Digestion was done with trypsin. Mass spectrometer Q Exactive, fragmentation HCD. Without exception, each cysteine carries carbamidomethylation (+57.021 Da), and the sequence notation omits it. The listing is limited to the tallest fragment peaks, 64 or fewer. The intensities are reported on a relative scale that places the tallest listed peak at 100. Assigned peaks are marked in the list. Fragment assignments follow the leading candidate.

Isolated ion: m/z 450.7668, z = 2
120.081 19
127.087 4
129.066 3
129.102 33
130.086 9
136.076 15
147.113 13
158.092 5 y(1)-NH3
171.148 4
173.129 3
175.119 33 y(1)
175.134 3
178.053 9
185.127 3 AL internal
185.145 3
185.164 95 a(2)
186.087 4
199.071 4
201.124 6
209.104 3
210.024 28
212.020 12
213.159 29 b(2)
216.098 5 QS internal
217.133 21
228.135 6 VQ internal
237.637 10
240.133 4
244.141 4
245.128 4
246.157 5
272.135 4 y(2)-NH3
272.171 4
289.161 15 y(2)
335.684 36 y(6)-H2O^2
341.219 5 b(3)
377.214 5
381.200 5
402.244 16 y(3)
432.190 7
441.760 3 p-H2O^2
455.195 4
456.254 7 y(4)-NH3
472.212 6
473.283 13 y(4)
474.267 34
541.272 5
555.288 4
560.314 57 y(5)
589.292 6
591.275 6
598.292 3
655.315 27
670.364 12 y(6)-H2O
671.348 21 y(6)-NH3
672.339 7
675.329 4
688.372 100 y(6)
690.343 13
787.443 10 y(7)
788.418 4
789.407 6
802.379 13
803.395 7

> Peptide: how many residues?
8 residues.

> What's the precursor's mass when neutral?
Take the m/z, subtract 1.00728, multiply what remains by 2, and you get 899.519 Da.

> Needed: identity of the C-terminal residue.
R = arginine.

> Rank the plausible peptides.
LVQSALNR 99%

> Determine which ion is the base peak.
That's y(6) at m/z 688.372, in other words the last 6 residues (QSALNR), charge 1+.

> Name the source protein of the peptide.
ABC transporter B family member 28 (ABCB28, Q8LPQ6), residues 648 to 655; number of other genes with the same peptide: 3.

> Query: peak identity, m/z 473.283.
Assignment for m/z 473.283: y(4), i.e. the last 4 residues (ALNR), charge 1+.

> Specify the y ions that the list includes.
y1, y2, y3, y4, y5, y6 and y7.